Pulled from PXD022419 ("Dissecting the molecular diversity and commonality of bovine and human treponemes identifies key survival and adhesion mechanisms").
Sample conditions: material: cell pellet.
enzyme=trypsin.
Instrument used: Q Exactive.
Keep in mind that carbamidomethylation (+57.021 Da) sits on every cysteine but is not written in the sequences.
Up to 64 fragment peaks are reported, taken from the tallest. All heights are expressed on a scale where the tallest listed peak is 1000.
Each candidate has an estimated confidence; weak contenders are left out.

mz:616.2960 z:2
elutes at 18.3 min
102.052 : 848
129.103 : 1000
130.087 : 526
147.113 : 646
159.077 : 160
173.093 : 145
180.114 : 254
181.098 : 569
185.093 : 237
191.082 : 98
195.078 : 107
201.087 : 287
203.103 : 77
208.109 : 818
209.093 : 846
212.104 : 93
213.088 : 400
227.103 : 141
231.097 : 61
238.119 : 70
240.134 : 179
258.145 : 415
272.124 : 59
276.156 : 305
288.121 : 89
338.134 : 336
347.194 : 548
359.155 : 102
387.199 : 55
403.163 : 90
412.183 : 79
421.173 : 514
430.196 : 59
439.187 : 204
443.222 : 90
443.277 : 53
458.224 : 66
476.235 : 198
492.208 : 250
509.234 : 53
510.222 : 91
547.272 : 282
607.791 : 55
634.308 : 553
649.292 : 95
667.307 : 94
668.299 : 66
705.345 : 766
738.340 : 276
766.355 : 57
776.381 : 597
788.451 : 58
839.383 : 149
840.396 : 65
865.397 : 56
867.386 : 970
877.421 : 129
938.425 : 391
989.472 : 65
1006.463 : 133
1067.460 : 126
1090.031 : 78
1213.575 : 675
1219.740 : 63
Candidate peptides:
1. QPETAASAEAEK [0.99]
Elemental formula: C50H82N14O22 | Precursor mass error: +3.8 ppm | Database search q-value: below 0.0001 | Source protein: Protein GrpE (grpE, A0A0B7GTD2) | Residues: 19-30
Interpreted peaks: 147.113 y1, 276.156 y2, 347.194 y3, 476.235 y4, 547.272 y5, 634.308 y6, 705.345 y7, 776.381 y8, 877.421 y9, 1006.463 y10, 129.103 y1-H2O, 130.087 y1-NH3, 258.145 y2-H2O, 458.224 y4-H2O, 208.109 b2-H2O, 209.093 b2-NH3, 338.134 b3-NH3, 439.187 b4-NH3, 509.234 b5-H2O, 510.222 b5-NH3, 667.307 b7-H2O, 668.299 b7-NH3, 738.340 b8-H2O, 867.386 b9-H2O, 938.425 b10-H2O, 1067.460 b11-H2O, 607.791 prec-NH3++, 159.077 int AS, 173.093 int TA, 201.087 int AE, 203.103 int ET-CO, 213.088 int ET-H2O, 227.103 int PE, 231.097 int ET, 272.124 int AEA, 288.121 int SAE, 359.155 int ASAE